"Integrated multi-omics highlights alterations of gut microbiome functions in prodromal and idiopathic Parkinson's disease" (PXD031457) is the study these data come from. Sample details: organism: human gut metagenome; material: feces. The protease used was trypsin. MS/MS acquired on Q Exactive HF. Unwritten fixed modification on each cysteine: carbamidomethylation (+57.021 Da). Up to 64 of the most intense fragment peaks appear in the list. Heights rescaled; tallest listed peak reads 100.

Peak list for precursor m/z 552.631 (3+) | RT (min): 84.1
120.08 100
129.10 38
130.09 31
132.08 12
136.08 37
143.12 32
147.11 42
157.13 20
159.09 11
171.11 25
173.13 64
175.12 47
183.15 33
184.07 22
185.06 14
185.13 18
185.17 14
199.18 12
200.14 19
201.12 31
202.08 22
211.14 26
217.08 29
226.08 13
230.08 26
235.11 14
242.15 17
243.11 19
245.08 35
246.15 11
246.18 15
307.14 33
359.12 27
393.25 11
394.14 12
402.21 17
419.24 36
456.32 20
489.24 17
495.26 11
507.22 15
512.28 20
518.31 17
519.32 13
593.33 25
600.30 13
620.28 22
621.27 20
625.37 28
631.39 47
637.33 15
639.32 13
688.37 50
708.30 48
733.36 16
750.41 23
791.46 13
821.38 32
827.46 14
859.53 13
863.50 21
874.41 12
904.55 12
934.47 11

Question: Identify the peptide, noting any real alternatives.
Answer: LQQAALPLLSNAECK - near certain

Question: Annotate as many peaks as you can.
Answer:
m/z 129.10: y1-H2O
m/z 130.09: y1-NH3
m/z 147.11: y1
m/z 242.15: b2
m/z 307.14: y2
m/z 495.26: b5-NH3
m/z 507.22: y4
m/z 512.28: b5
m/z 625.37: b6
m/z 708.30: y6
m/z 821.38: y7
m/z 934.47: y8

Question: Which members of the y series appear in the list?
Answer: y1, y2, y4, y6, y7 and y8.